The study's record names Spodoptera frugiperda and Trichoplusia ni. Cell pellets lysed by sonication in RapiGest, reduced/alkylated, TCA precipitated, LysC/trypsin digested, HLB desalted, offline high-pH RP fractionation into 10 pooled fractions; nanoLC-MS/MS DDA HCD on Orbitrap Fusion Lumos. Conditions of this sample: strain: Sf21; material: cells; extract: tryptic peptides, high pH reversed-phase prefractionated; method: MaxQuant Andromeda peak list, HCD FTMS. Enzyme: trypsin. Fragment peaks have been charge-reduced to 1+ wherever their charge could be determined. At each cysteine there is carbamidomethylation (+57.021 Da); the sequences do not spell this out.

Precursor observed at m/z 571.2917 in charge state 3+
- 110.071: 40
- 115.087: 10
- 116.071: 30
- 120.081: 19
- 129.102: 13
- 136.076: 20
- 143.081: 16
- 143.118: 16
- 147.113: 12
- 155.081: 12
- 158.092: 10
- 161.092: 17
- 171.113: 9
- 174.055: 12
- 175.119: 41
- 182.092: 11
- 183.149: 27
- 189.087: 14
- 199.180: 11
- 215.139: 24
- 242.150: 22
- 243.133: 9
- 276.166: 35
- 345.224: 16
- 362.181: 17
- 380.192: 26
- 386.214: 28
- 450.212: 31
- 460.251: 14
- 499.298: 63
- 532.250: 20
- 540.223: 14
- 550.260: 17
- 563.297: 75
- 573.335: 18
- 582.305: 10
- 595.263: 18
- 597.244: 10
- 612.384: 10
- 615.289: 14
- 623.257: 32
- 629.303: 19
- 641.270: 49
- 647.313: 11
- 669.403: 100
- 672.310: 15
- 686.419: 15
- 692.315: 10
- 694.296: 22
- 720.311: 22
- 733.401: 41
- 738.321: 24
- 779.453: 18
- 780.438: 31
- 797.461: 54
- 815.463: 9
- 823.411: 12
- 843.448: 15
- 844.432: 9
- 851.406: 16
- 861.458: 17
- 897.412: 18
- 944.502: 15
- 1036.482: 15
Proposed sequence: ELHCTPIQGIIQM(+15.99)R
Reliability: firm, 99%
Modified residues: oxidation on M13
Elemental formula: C72H122N22O22S2
Monoisotopic mass: 1710.8545 Da
Precursor mass error: -0.7 ppm
Matched intensity: 55%
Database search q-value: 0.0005
Stretches of unproven order: E1-L2, Q12-M13
Peak identities: 669.403: y6-CH4SO | 563.297: y4 | 499.298: y4-CH4SO | 797.461: y7-CH4SO | 641.270: b5 | 733.401: y6 | 175.119: y1 | 110.071: immonium H | 623.257: b5-H2O | 450.212: y3 | 386.214: y3-CH4SO | 380.192: b3 | 215.139: a2 | 738.321: b6 | 720.311: b6-H2O | 861.458: y7 | 362.181: b3-H2O | 851.406: b7 | 1036.482: b9 | 540.223: b4 | 823.411: a7 | 158.092: y1-NH3 | 612.384: y5-CH4SO | 243.133: b2 | 844.432: y7-NH3